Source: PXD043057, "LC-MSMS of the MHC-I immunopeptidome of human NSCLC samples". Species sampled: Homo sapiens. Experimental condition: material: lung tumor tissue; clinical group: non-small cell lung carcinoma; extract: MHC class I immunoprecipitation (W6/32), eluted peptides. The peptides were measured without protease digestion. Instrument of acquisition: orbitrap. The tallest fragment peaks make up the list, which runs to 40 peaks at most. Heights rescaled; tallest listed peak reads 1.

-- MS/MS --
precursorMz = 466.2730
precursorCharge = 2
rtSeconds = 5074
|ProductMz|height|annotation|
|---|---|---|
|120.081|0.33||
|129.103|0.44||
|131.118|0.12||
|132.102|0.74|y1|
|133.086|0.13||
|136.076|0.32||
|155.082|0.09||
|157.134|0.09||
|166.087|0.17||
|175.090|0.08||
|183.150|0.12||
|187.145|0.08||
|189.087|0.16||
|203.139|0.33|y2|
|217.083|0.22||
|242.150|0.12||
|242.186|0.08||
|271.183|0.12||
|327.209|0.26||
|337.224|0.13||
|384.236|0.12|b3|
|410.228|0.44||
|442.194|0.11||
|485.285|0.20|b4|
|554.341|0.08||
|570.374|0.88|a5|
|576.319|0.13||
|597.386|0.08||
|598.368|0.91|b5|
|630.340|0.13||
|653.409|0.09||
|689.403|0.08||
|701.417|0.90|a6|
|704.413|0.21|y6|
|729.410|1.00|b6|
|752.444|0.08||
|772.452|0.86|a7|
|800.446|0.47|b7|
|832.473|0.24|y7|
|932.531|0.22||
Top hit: VQRTLMAL
Confidence in the match: 99%
Close rivals: none close
Chemical formula: C40H74N12O11S
Mass error: -0.7 ppm
Share of listed intensity explained: 60%
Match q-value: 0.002
Observed mass: 930.531 Da
Order not fixed by the main ion series: none